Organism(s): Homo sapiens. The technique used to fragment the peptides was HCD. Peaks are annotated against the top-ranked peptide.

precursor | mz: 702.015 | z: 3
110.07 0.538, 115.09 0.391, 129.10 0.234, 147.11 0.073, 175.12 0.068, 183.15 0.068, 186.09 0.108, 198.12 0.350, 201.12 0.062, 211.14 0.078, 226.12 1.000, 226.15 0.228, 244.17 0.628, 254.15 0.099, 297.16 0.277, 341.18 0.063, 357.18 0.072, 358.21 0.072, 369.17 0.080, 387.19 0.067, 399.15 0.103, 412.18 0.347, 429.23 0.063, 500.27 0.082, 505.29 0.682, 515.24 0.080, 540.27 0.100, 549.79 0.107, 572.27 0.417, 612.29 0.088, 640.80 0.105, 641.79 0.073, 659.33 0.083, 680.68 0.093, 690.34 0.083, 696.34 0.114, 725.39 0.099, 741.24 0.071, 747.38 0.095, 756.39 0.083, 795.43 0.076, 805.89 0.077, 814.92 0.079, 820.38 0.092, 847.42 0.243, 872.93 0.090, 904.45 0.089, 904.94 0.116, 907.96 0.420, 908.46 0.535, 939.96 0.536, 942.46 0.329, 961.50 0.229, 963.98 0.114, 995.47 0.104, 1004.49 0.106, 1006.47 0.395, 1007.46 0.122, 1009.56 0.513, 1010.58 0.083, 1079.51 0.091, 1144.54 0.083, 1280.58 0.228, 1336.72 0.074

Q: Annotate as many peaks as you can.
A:
y1 +K	147.11
y2 +P	244.17
y3 +N	358.21
y7	820.38
y8 +W	1006.47
y9^2+ +H	572.27
y10 +H	1280.58
y10^2+	640.80
y11^2+ +V	690.34
y15^2+	904.45
y16^2+ +A	939.96
b2 +PQ	226.12
b3 +A	297.16
b4 +D	412.18
b6 +TV	612.29
b7 +I	725.39
b9 +VH	961.50
b10^2+ +H	549.79
y1-18	129.10
y2-18	226.15
y3-17	341.18
y7-64	756.39
y8-64	942.46
y9-64^2+	540.27
y16-64^2+	907.96
y17-17^2+	995.47
a2	198.12
precursor-64^3+	680.68
precursor-17^3+	696.34
int. TV	201.12
int. ADTV	387.19
imm H	110.07
y16-64^2+ isotope	908.46

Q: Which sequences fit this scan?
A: PQADTVIVHHWDIM[Oxidation]SNPK [99%]